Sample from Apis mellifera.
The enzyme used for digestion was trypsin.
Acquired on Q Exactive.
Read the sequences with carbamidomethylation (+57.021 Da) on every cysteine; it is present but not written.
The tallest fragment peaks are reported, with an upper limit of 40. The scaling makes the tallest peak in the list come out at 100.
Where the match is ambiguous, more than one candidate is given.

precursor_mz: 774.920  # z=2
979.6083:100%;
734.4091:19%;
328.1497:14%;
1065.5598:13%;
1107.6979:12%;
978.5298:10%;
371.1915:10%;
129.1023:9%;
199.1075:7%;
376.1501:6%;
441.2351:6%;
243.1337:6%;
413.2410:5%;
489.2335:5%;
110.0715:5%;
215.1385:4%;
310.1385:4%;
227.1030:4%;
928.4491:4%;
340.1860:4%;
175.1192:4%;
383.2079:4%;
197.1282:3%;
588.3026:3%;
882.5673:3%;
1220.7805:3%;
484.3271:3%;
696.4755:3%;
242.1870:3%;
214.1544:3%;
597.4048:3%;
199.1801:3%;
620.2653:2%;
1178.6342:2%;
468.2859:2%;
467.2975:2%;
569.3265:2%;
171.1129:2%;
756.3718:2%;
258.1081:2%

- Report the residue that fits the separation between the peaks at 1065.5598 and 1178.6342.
  Here the gap is 113.0744, a match for leucine or isoleucine (L/I) with its residue mass of 113.0841.

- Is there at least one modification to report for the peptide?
  No modification to report.

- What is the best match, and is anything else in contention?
  IEQISPFPYDLVK
Conf.: 0.99

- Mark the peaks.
  734.4091 = y6; 1065.5598 = y9; 978.5298 = y8; 371.1915 = b3; 129.1023 = y1-H2O; 376.1501 = internal-PYD; 441.2351 = y7++; 243.1337 = b2; 489.2335 = internal-PYDL; 215.1385 = a2; 588.3026 = internal-PYDLV; 1178.6342 = y10
Apparently also in the isolation window: TPELKPWVLPVIR, charge 2, m/z 774.47; its peaks: 175.1192 = y1; 199.1075 = b2; 328.1497 = b3; 484.3271 = y4; 569.3265 = b5; 597.4048 = y5; 696.4755 = y6; 979.6083 = y8; 1107.6979 = y9; 1220.7805 = y10